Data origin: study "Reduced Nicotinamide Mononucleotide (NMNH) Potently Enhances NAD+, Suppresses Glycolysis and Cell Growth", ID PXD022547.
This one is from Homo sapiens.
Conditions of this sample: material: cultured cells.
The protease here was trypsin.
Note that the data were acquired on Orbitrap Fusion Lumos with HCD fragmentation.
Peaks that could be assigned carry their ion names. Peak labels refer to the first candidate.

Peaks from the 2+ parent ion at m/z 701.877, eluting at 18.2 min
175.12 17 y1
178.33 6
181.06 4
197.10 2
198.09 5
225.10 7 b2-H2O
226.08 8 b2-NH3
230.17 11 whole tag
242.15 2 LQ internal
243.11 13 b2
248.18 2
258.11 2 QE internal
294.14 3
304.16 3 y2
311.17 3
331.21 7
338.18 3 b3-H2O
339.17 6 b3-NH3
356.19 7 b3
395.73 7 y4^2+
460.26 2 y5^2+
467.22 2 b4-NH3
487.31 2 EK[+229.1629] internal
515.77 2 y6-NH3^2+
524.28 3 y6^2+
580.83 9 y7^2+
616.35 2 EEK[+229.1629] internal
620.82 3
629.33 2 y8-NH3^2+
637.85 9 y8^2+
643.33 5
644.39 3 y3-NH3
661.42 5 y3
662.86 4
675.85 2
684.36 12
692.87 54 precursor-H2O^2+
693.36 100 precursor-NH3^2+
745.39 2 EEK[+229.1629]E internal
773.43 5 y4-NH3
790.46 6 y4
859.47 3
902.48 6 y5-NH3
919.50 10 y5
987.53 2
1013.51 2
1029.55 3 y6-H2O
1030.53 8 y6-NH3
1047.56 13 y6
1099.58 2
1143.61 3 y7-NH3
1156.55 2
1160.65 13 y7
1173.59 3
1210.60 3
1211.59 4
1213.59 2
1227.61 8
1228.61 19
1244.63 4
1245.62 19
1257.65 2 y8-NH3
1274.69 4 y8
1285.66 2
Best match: QNLQEEK[+229.1629]ER, probability 0.99
Mods: a TMT 6/10/11-plex tag on K7; Elemental formula: C55[13C]4H100N17[15N]O21; Monoisotopic mass: 1401.7415 Da; Cleavages seen: 8 of 8; Taxon: Homo sapiens; Measured neutral mass: 1401.739 Da